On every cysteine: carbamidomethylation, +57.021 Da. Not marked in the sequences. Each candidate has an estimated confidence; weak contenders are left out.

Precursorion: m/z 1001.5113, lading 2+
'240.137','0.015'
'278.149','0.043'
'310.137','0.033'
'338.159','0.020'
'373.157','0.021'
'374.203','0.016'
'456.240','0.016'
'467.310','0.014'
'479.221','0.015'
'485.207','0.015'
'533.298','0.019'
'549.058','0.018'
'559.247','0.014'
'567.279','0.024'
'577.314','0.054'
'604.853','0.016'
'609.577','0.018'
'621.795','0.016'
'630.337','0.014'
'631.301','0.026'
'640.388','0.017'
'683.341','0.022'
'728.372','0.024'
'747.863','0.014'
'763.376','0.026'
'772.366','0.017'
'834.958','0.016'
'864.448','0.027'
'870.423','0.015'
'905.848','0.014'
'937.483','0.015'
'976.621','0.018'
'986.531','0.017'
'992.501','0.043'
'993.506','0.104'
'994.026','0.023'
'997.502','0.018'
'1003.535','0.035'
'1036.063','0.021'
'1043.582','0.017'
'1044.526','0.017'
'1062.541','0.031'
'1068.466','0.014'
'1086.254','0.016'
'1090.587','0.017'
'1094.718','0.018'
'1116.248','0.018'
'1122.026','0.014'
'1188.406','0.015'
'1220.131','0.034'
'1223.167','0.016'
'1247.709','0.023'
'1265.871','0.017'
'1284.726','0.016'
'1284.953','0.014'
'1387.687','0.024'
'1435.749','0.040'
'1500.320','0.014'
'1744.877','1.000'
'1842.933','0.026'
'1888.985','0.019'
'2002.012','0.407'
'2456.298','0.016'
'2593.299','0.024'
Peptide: EKPPDPYLWLADWLMK (probable)
PTMs: none; Formula: C97H140N20O24S; Theoretical neutral mass: 2001.0070 Da; Intensity explained: 64%; Cleavages seen: 6 of 15; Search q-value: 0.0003; Neutral mass: 2001.008 Da
Identified fragments:
ion	m/z
b2-18	240.137
y2	278.149
internal PPD	310.137
y3-17	374.203
b5	567.279
y4	577.314
internal PPDPYL	683.341
y6	763.376
internal PDPYLW	772.366
precursor-18^2+	992.501
y8-18	1044.526
y8	1062.541
y11	1435.749
y14	1744.877
precursor	2002.012

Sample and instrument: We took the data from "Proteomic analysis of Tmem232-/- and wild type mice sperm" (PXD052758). Organism of origin: Mus musculus. Sample conditions: material: sperm from caudal epididymis; time: 8 weeks old; multiplexed genotypes: Tmem232 knockout and wild type. Protease for the digest: trypsin. The spectra were recorded on timsTOF Pro. Fragments with a clear isotope pattern were recalculated as singly charged ions.